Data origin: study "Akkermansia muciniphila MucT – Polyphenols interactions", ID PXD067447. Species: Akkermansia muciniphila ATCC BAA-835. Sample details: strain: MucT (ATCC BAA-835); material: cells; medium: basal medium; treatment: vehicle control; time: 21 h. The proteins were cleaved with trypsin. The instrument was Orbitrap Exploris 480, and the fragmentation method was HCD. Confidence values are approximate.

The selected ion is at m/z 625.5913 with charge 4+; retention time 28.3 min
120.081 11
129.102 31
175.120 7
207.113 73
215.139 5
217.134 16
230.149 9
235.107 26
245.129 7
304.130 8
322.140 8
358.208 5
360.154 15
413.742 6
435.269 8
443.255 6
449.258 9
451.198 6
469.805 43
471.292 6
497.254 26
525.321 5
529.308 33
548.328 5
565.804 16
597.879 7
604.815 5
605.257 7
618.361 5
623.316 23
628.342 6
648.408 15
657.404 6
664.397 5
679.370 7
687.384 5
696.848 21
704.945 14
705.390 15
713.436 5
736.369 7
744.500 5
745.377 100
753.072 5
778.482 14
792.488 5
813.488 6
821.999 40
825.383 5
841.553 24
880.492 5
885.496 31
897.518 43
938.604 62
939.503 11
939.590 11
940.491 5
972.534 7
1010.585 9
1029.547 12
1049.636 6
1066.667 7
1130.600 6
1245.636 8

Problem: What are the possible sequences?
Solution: VGITVNKNAIPFDTGSPMKPSGIR, high

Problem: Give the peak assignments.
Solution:
immonium F	120.081
a2	129.102
y1	175.120
internal IT	215.139
internal PF-CO	217.134
internal PF	245.129
internal PFD	360.154
b8++	413.742
y8++	443.255
b9++	449.258
y14+++	497.254
y5	529.308
y11++	565.804
internal PFDTGS	605.257
y12++	623.316
y6	657.404
y13++	696.848
y14-H2O++	736.369
y14++	745.377
b9-NH3	880.492
y8	885.496
b9	897.518
y9	972.534
b10	1010.585
y10	1029.547
y11	1130.600
y12	1245.636
Likely interfering peptide: SFSFITKQPPGSVLLKK [z=3] - b2 235.107, b3 322.140, y7 744.500, y8 841.553, y9 938.604, y10 1066.667